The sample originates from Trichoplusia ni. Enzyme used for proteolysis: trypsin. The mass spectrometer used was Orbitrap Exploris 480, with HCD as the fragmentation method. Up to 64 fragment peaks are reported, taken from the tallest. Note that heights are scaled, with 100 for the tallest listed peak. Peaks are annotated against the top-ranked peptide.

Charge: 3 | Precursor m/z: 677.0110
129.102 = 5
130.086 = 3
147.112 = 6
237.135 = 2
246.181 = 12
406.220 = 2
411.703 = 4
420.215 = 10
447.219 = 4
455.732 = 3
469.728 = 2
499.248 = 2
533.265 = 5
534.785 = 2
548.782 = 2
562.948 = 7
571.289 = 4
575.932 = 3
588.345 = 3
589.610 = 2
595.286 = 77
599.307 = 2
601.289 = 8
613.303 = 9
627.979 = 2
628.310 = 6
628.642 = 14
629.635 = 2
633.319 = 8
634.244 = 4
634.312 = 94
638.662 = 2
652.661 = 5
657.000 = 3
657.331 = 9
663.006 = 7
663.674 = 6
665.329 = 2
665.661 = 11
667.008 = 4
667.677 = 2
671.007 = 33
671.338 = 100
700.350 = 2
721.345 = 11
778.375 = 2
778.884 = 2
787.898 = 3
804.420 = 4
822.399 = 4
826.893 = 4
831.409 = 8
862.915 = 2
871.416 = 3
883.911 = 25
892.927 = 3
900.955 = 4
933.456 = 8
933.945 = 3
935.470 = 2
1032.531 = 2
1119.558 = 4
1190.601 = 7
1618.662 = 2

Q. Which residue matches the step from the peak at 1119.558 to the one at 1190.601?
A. The spacing comes out at 71.043. That corresponds to alanine (A), residue mass 71.037.

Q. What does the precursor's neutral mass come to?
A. 2028.011 Da. Working: subtract the proton mass 1.00728 from the m/z, then multiply by 3.

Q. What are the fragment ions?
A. 147.11 y1; 246.18 y2; 588.35 y5; 804.42 y7; 933.46 y8; 1032.53 y9; 1119.56 y10; 1190.60 y11; 787.90 y15++; 831.41 y16++; 420.22 b9++; 455.73 b10++; 499.25 b11++; 548.78 b12++; 613.30 b13++; 721.35 b15++; 129.10 y1-H2O; 130.09 y1-NH3; 778.88 y15-H2O++; 900.96 y17-NH3++; 822.40 b9-NH3; 411.70 b9-NH3++; 447.22 b10-NH3++; 883.91 b18-NH3++; 671.01 precursor-H2O+++; 671.34 precursor-NH3+++

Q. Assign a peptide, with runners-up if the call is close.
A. GGPRSGGNRASVESERADVK
Assignment confidence: very strong

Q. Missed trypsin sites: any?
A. Missed sites: 3, after R4, R9 and R16.

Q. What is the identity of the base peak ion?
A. The ion precursor-NH3+++ accounts for m/z 671.338: the whole peptide after loss of ammonia.

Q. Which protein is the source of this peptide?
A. Protein PRRC2C-like (LOC113493000, A0A7E5VE28), residues 298 to 317.